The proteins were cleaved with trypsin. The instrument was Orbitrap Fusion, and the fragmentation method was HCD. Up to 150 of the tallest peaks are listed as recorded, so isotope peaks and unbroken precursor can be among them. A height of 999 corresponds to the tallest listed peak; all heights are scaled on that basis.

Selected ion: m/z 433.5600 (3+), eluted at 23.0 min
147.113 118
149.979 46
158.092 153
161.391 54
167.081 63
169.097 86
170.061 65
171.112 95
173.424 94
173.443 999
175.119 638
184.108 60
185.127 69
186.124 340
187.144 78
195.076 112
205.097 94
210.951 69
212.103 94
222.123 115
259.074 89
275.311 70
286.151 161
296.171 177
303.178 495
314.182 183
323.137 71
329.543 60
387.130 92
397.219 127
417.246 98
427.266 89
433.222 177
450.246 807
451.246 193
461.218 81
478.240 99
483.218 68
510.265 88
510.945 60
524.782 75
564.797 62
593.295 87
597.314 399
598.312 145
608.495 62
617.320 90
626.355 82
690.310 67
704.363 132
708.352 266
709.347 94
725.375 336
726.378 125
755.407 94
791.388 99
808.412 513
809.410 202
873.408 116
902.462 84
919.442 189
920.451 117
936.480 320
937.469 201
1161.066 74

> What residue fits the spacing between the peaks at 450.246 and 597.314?
Subtraction gives 147.068, which matches the residue mass of phenylalanine (F) (147.068).

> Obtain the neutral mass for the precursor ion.
Taking the proton mass 1.00728 off the m/z and then multiplying by 3 gives 1297.658 Da.

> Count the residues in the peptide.
11 amino acid residues.

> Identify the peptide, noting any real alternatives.
IGKQM(ox)QFFGAR - secure, 99%

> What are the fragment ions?
158.092 → y_1-NH3
171.112 → b_2
175.119 → y_1
286.151 → y_3-NH3
303.178 → y_3
314.182 → internal GKQ
427.266 → b_4
450.246 → y_4
451.246 → y_4 isotope
461.218 → internal GKQM(ox)
593.295 → y_10^2+
597.314 → y_5
598.312 → y_5 isotope
708.352 → y_6-NH3
725.375 → y_6
726.378 → y_6 isotope
808.412 → y_7-CH4SO
809.410 → y_7-CH4SO isotope

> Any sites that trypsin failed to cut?
1: after K3.